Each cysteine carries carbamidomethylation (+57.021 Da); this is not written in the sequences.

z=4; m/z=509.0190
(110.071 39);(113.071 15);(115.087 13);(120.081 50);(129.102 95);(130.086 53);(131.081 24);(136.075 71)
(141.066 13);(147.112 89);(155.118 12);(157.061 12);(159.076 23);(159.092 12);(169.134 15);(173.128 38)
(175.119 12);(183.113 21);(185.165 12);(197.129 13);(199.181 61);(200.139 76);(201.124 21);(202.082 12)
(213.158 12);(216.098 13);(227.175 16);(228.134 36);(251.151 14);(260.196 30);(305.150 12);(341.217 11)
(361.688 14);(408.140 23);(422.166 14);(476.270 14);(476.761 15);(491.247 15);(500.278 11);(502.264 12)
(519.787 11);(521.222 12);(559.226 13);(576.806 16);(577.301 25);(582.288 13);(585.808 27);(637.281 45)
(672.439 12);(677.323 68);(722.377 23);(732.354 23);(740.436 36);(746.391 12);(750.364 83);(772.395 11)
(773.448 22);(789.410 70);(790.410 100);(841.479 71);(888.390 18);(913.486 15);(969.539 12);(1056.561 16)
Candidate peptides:
1. TKDEYLINSQTTEHIIK | secure
Mass error: -0.4 ppm
Explained intensity: 45%
Backbone bonds with an ion: 9 of 16
Protein match: Isoleucine--tRNA ligase, mitochondrial (Iars2, Q8BIJ6)
Residues: 539-555
Protein's organism: Mus musculus
Residues whose order the peaks leave open: T1-Y5, T12-I15
Fragment ions: y1-H2O at 129.10 | y1 at 147.11 | b6 at 750.36 | y7 at 841.48 | immonium Y at 136.08 | y1-NH3 at 130.09 | b5 at 637.28 | immonium H at 110.07 | y6 at 740.44 | y2 at 260.20 | y10²⁺ at 585.81 | y10-NH3²⁺ at 577.30 | internal DEY at 408.14 | b6-H2O at 732.35 | y10-H2O²⁺ at 576.81 | y9 at 1056.56 | y8-NH3²⁺ at 476.76 | y8-H2O²⁺ at 476.27 | y8 at 969.54 | internal DEYL at 521.22 | internal LIN at 341.22 | y9-H2O²⁺ at 519.79

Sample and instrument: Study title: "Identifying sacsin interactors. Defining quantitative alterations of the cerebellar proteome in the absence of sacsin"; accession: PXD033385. Species in the dataset: Homo sapiens and Mus musculus. Conditions of this sample: strain: C57BL/6; material: cerebellum; genotype: Sacs knockout; extract: whole tissue lysate (8 M urea); method: Orbitrap Exploris 480. For digestion, trypsin was used. Tandem mass spectra were obtained by HCD.